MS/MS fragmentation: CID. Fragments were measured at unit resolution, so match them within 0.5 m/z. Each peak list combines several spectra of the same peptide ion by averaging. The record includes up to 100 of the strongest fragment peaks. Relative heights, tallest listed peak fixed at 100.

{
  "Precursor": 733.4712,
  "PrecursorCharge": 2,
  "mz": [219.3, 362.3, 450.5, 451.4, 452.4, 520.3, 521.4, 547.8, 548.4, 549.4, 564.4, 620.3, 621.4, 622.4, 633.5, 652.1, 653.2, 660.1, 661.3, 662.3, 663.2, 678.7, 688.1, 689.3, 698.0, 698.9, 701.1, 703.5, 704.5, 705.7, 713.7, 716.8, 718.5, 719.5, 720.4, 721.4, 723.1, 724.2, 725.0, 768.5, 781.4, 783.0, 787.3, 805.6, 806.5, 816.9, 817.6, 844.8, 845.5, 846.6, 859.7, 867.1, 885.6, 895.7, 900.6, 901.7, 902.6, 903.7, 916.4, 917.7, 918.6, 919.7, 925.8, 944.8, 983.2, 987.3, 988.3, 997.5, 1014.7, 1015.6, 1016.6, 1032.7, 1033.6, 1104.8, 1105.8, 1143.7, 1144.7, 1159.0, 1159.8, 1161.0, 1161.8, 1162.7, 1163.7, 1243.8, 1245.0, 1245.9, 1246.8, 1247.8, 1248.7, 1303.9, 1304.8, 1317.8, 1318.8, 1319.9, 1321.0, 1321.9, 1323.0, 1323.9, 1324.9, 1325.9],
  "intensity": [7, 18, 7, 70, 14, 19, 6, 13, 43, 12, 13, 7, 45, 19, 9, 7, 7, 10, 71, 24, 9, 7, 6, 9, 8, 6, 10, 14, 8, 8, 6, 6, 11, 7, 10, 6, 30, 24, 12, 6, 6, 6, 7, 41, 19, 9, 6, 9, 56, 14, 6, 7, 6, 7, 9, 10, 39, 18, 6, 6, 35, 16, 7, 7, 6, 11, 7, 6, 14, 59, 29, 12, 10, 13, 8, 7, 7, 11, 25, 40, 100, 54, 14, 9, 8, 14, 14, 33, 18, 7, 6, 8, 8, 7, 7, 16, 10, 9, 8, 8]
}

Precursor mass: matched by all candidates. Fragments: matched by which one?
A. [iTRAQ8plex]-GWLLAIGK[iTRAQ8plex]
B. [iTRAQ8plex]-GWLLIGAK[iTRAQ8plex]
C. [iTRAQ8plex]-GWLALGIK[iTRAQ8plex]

Answer: C
Matching the b and y ions to the spectrum gives 10 for A, 9 for B and 12 for C.

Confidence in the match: confident, 98%
Labelled peaks:
- 661.3: b3
- 451.4: y1
- 1015.6: b7
- 845.5: b5
- 621.4: y3
- 548.4: b2
- 805.6: y5
- 902.6: b6
- 918.6: y6
- 1016.6: b7 isotope
- 662.3: b3 isotope
- 520.3: a2
- 806.5: y5 isotope
- 622.4: y3 isotope
- 903.7: b6 isotope
- 362.3: b1
- 919.7: y6 isotope
- 452.4: y1 isotope
- 846.6: b5 isotope
- 564.4: y2
- 1104.8: y7
- 549.4: b2 isotope
- 633.5: a3
- 1105.8: y7 isotope
- 817.6: a5